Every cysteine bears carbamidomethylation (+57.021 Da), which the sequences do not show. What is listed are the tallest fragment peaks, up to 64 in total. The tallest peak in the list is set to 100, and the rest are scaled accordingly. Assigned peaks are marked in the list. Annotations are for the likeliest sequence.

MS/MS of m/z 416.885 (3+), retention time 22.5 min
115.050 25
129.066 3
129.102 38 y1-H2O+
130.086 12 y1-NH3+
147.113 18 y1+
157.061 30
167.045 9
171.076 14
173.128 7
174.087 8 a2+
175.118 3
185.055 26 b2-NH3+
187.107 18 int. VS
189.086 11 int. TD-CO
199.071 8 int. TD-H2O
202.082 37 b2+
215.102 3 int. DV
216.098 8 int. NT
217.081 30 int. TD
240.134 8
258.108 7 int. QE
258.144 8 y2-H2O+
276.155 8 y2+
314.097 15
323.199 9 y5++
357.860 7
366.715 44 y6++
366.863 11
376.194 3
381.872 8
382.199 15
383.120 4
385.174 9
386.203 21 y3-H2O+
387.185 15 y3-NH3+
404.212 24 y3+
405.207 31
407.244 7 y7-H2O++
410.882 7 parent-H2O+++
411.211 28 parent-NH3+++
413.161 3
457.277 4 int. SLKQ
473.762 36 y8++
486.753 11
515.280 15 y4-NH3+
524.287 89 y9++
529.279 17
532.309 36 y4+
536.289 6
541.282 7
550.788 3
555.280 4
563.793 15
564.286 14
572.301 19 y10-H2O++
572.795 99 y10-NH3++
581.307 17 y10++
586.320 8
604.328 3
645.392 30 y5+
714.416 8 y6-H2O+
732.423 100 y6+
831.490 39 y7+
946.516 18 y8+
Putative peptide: SNTDVSLKQEK 0.99
Chemical formula: C51H89N15O21; Theoretical neutral mass: 1247.6357 Da; Bonds covered: 10 of 10

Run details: Sample origin: Homo sapiens. Digestion: trypsin. Ions fragmented via HCD.